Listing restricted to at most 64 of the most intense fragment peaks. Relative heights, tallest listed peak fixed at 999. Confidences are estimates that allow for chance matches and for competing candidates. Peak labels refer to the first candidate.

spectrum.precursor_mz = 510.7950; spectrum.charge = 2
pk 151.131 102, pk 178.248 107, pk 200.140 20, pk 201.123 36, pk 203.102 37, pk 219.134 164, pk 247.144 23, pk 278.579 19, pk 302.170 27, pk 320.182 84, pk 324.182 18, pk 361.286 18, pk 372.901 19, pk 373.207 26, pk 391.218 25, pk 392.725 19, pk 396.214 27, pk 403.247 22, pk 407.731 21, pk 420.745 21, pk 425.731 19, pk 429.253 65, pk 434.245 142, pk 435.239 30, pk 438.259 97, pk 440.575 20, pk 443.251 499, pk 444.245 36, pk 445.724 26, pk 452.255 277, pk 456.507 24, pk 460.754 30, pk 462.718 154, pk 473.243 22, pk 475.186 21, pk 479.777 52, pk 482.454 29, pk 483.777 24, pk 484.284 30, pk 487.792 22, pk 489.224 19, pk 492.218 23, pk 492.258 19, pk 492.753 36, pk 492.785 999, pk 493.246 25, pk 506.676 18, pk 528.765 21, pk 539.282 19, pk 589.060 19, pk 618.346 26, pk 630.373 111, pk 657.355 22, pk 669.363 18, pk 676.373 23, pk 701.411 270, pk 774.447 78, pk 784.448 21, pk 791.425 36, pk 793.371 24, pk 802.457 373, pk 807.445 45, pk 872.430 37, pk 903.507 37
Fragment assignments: 219.13 (y(2)) | 320.18 (y(3)) | 391.22 (y(4)) | 618.35 (y(6)) | 774.45 (y(7)) | 247.14 (b(2)) | 403.25 (b(3)) | 630.37 (b(5)) | 701.41 (b(6)) | 802.46 (b(7)) | 903.51 (b(8)) | 452.26 (b(8)++) | 201.12 (y(2)-H2O) | 302.17 (y(3)-H2O) | 373.21 (y(4)-H2O) | 784.45 (b(7)-H2O) | 392.73 (b(7)-H2O++) | 443.25 (b(8)-H2O++) | 203.10 (internal TT)
Likeliest peptide: FVRNLATTV
Confidence: 99%
Modifications: none
Mass error: -0.9 ppm
Explained intensity: 45%
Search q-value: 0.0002
Protein match: Heterogeneous nuclear ribonucleoprotein R (HNRNPR, O43390)
Position in protein: 344-352
Organism: Homo sapiens
Neutral mass: 1019.575 Da

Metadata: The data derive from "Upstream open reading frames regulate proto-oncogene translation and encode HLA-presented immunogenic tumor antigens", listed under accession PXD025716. Species: Homo sapiens. Sample conditions: material: CD34-enriched hematopoietic progenitor cells from mobilized blood; clinical group: benign (no hematological malignancy); extract: HLA class I peptides (W6/32 immunoaffinity); method: nano-LC-MS/MS, Orbitrap Fusion Lumos, CID, positive. Note that the peptides were measured with no protease digestion. The data were collected using CID fragmentation.